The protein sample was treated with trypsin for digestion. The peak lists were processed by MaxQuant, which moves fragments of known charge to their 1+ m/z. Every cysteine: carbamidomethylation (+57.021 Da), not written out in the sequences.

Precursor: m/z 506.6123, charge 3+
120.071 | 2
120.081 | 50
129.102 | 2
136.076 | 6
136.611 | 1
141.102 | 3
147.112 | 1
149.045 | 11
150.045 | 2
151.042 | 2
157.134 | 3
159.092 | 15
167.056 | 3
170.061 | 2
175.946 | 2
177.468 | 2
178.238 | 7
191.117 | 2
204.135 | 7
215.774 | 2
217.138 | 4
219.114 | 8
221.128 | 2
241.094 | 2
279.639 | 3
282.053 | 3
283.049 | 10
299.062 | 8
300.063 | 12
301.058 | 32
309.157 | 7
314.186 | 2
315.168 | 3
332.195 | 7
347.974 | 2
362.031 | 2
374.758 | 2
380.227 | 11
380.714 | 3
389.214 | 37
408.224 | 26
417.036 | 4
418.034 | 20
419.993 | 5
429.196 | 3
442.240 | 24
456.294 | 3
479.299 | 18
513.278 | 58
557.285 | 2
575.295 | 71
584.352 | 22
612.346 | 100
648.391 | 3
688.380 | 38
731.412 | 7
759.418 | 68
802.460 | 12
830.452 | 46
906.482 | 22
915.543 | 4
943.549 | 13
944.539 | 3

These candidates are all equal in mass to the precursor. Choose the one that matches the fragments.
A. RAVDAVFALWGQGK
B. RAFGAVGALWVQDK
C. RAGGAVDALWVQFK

Choice A (RAVDAVFALWGQGK). Matched fragment ions of the b and y series: 12 for A, 1 for B and 1 for C.

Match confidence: confident
Peak labels: 147.112 is y1; 204.135 is y2; 332.195 is y3; 389.214 is y4; 575.295 is y5; 688.380 is y6; 906.482 is y8; 442.240 is b4; 513.278 is b5; 612.346 is b6; 759.418 is b7; 830.452 is b8; 129.102 is y1-H2O; 315.168 is y3-NH3; 279.639 is y5-NH3++; 584.352 is a6; 802.460 is a8; 191.117 is internal FA-CO; 219.114 is internal FA; 120.081 is Imm-F; 159.092 is Imm-W